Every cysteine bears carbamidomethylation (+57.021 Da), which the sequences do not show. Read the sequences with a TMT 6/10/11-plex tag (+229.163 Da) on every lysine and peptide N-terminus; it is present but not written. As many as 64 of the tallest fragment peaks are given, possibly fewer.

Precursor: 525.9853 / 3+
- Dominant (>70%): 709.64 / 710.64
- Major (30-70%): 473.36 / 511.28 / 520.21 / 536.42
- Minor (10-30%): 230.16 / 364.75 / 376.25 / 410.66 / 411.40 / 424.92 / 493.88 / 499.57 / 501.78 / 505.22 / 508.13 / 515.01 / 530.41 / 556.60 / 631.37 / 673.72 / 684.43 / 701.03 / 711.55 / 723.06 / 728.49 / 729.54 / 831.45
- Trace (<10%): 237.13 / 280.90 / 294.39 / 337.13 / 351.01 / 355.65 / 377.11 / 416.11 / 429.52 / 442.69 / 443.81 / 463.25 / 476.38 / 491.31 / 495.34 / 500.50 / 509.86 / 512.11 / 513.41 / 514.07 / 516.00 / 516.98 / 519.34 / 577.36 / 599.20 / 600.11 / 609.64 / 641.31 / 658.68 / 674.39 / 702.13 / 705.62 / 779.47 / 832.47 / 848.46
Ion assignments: [(520.21, "precursor-H2O+++"), (473.36, "y(2)"), (684.43, "b(4)-NH3"), (376.25, "y(1)"), (631.37, "y(4)"), (364.75, "y(5)++"), (728.49, "y(5)"), (530.41, "y(3)"), (515.01, "b(7)-H2O++"), (424.92, "b(5)++"), (513.41, "y(8)-H2O++ or y(3)-NH3"), (848.46, "b(5)")]
Match: FRPAFPTGPK
Match confidence: near certain, 99%
PTMs: only the fixed ones | Calculated mass: 1574.9339 Da | Error: +0.1 ppm | Matched intensity: 23% | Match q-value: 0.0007 | Measured neutral mass: 1574.934 Da | Residues whose order the peaks leave open: F1-F5

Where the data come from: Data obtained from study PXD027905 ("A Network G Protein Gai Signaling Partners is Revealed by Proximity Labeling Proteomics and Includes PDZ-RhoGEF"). The sample derives from Homo sapiens. The digest was prepared with trypsin. The fragmentation method was CID, and the measurements were made on Orbitrap Fusion. Fragments were measured at unit resolution, so match them within 0.5 m/z.